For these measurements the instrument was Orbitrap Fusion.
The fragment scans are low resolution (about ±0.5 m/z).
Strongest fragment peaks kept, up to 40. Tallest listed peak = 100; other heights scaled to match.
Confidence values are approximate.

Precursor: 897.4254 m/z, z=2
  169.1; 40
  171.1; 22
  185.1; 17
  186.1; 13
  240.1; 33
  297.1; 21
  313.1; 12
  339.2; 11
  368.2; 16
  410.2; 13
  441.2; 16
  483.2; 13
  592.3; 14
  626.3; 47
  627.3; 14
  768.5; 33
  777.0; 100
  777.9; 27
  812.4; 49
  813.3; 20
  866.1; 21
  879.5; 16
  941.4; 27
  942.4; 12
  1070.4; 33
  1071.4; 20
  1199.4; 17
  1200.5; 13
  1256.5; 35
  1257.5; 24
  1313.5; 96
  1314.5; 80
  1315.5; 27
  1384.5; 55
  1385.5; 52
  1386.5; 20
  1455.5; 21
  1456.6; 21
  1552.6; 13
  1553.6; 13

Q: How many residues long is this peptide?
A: 17 amino acid residues.

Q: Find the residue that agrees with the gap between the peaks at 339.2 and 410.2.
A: The peaks are 71.0 apart, matching alanine (A) with residue mass 71.0.

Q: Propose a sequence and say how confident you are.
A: LGAPAAGGEEEWGQQQR(+10)
Conf.: confident, 99%

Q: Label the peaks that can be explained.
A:
777.0 y14++
1313.5 y11
1314.5 y11 iso1
1384.5 y12
1385.5 y12 iso1
812.4 y6
626.3 y5
1256.5 y10
1070.4 y8
941.4 y7
1257.5 y10 iso1
171.1 b2
1455.5 y13
1456.6 y13 iso1
813.3 y6 iso1
1071.4 y8 iso1
185.1 y1
1199.4 y9
441.2 y3
627.3 y5 iso1
1552.6 y14
410.2 b5
1553.6 y14 iso1
1200.5 y9 iso1
942.4 y7 iso1
313.1 y2
339.2 b4

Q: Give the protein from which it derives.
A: Protein HEXIM1 (HEXIM1, O94992), residues 130 to 146.